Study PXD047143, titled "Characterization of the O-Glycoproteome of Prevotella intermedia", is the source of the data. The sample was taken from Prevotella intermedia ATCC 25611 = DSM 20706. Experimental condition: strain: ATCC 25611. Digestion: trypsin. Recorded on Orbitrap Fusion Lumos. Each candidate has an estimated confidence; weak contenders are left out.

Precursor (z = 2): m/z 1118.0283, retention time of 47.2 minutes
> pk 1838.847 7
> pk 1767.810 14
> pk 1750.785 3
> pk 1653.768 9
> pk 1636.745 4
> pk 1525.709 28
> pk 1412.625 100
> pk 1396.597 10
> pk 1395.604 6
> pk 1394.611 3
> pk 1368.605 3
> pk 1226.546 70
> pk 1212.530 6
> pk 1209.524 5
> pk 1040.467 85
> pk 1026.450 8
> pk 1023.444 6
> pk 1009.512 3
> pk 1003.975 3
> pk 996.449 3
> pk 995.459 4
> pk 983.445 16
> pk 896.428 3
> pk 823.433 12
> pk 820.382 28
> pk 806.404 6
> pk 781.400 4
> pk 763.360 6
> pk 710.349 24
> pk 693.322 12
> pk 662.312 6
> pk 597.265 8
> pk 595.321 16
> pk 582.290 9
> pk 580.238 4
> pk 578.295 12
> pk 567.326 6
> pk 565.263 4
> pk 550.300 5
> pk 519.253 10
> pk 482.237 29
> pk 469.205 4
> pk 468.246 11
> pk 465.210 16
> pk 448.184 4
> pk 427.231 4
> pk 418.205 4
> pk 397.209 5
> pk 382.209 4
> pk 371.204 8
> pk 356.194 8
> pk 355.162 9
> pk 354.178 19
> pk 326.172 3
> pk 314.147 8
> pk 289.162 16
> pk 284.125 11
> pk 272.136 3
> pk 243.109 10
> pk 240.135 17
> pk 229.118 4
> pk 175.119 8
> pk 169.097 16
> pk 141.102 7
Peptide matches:
* IDPAANQIWWGYGTE(me)TENR (confidence 90%)
Molecular formula: C100H143N27O32
Calculated mass: 2234.0392 Da
Bond coverage: 17 of 18
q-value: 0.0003
Order not shown by the fragments: I1-D2
Annotated peaks: 141.102 (int. PA-CO), 169.097 (int. PA), 175.119 (y1), 229.118 (b2), 240.135 (int. PAA), 243.109 (int. NQ), 272.136 (y2-NH3), 284.125 (int. DPA), 289.162 (y2), 314.147 (int. ANQ), 326.172 (b3), 354.178 (int. PAAN), 355.162 (int. DPAA), 356.194 (int. NQI), 397.209 (b4), 418.205 (y3), 427.231 (int. ANQI), 468.246 (b5), 482.237 (int. PAANQ), 519.253 (y4), 565.263 (b6-NH3), 582.290 (b6), 595.321 (int. PAANQI), 662.312 (y5), 693.322 (b7-NH3), 710.349 (b7), 763.360 (y6), 806.404 (b8-NH3), 820.382 (y7), 823.433 (b8), 983.445 (y8), 995.459 (y17-NH3^2+), 1003.975 (y17^2+), 1009.512 (b9), 1023.444 (y9-NH3), 1040.467 (y9), 1209.524 (y10-NH3), 1226.546 (y10), 1394.611 (y11-H2O), 1395.604 (y11-NH3), 1396.597 (y11-NH3 13C), 1412.625 (y11), 1525.709 (y12), 1636.745 (y13-NH3), 1653.768 (y13), 1750.785 (y14-NH3), 1767.810 (y14), 1838.847 (y15)